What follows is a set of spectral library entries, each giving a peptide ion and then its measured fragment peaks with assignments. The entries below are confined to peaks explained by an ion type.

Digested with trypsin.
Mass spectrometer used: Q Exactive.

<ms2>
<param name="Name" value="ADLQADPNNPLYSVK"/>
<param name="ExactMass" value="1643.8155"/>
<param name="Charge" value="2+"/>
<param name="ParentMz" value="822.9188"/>
<mass>129.1024 130.0865 136.0757 147.1128 159.0763 169.0612 187.0723 300.1562 315.1296 325.1871 333.2144 350.1732 357.1777 411.1878 428.2122 496.2772 699.3468 706.4147 820.4574 1031.5519 1146.5802 1217.6178</mass>
<RelativeIntensity>0.713 0.196 0.306 0.316 0.128 0.218 0.292 0.398 0.242 0.167 0.364 0.125 0.128 0.121 0.238 0.350 0.175 0.645 0.135 1.000 0.193 0.184</RelativeIntensity>
<ion>"y(1)-H2O" "y(1)-NH3" "imm. Y" "y(1)" "a(2)" "b(2)-H2O" "b(2)" "b(3)" "QAD internal" "NPL internal" "y(3)" "YSV internal" "DLQ internal" "b(4)-NH3" "b(4)" "y(4)" "PNNPLY internal" "y(6)" "y(7)" "y(9)" "y(10)" "y(11)"</ion>
</ms2>
Confidence in the match: 0.99